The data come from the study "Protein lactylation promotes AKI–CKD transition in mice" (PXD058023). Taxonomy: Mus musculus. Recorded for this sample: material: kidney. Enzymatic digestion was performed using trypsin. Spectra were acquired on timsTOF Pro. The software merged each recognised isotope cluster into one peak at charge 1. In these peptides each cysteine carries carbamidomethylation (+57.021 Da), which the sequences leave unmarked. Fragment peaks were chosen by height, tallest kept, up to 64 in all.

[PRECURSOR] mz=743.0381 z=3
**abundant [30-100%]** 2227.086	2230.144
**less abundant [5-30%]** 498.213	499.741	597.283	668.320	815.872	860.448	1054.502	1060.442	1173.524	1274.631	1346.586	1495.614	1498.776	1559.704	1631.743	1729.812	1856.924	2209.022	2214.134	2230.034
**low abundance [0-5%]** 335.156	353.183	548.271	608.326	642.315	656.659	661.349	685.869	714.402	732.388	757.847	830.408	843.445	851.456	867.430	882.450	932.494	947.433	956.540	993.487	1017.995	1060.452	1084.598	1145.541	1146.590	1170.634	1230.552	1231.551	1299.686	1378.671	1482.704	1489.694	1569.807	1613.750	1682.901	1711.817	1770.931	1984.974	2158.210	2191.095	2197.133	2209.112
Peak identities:
ion	m/z
y16	1856.924
y17 +Q	1984.974
b12	1378.671
y9-H2O	1146.590
b3-H2O	353.183
b8-H2O	830.408
b13-H2O	1489.694
b18-H2O(2+)	1017.995
prec	2227.086
Best match: ELQPGSHVQSDK[Lactyl]EIDAFVR 35%
Measured neutral mass: 2226.092 Da